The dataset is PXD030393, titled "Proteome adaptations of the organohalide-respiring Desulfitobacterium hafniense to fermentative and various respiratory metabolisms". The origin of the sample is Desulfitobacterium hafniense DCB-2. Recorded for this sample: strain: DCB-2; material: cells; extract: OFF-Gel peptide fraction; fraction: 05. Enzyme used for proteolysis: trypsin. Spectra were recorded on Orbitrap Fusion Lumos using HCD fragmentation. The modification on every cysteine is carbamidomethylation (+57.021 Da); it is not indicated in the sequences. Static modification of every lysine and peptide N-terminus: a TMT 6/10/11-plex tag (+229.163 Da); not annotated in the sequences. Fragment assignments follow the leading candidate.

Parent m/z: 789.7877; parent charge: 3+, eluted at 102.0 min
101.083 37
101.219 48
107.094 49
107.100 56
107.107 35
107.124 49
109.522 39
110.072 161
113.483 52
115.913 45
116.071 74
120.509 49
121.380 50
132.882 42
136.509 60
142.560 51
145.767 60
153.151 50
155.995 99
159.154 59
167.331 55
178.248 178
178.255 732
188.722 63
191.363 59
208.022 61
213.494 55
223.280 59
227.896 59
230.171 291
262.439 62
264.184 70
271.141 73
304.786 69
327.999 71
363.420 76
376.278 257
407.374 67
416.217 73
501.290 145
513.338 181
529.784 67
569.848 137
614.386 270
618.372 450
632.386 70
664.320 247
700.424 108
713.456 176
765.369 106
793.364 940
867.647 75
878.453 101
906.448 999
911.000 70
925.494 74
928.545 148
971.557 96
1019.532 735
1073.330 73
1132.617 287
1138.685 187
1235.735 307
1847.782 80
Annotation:
mz,ion
376.278,y(1) +K
513.338,y(2) +H
614.386,y(3) +T
713.456,y(4) +V
928.545,y(6) +SQ
1138.685,y(8) +PL
569.848,y(8)++
1235.735,y(9) +P
618.372,y(9)++
501.290,b(3) +AEA
664.320,b(4) +M[Dioxidation]
793.364,b(5) +E
906.448,b(6) +I
1019.532,b(7) +I
1132.617,b(8) +I
765.369,a(5)
878.453,a(6)
416.217,internal SQVT
110.072,Imm-H
230.171,whole tag
Leading candidate: AEAM[Dioxidation]EIIIPPLSQVTHK, probable
Mods: dioxidation on M4; Molecular formula: C100[13C]8H181N23[15N]2O31S; Theoretical neutral mass: 2366.3285 Da; Mass error: +5.4 ppm; Share of listed intensity explained: 64%; Bonds covered: 12 of 16; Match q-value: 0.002; Protein's organism: Desulfitobacterium hafniense; Observed mass: 2366.341 Da; Residues whose order the peaks leave open: A1-A3, P10-L11, S12-Q13